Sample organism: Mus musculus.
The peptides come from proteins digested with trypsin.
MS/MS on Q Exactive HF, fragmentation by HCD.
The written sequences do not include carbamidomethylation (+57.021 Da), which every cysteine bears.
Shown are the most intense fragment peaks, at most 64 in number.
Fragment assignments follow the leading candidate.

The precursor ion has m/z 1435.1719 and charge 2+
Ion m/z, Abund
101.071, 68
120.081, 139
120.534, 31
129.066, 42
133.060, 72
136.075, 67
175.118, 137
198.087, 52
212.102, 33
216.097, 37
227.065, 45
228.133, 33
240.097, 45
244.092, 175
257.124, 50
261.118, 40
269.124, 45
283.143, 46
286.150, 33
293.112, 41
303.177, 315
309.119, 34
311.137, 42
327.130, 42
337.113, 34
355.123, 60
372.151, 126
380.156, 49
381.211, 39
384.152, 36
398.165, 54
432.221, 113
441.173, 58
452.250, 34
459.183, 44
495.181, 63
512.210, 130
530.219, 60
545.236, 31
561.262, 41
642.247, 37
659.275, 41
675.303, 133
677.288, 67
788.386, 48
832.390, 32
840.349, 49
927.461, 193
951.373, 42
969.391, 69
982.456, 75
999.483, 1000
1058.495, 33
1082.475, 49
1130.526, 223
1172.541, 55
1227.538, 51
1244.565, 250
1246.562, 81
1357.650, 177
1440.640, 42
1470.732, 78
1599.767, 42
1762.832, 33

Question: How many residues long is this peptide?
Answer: Peptide length = 23 residues.

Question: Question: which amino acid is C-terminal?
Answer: Arginine, written R.

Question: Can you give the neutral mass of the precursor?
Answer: 2868.329 Da. Working: subtract the proton mass 1.00728 from the m/z, then multiply by 2.

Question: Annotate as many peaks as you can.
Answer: y1 +R (175.118), y2 +Q (303.177), y3 +E (432.221), y4 +E (561.262), y5 +N (675.303), y6 +L (788.386), y8 +PN (999.483), y9 +M (1130.526), y10 +N (1244.565), y11 +L (1357.650), y12 +I (1470.732), y13 +E (1599.767), y14 +Y (1762.832), y2-NH3 (286.150), y8-NH3 (982.456), y10-NH3 (1227.538), int PN (212.102), int NE-CO (216.097), int LN (228.133), int NE (244.092), int QQ (257.124), int FY-CO (283.143), int YE (293.112), int FY (311.137), imm Q (101.071), imm F (120.081), imm Y (136.075)

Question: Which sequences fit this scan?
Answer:
1) FNKEQQNAFYEILNMPNLNEEQR	almost certain

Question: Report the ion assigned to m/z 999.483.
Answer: The identity of the m/z 999.483 peak is y8: the last 8 residues (PNLNEEQR), charge 1+.

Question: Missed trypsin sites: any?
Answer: missed=1; after K3.

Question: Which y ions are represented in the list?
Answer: y1, y2, y3, y4, y5, y6, y8, y9, y10, y11, y12, y13 and y14.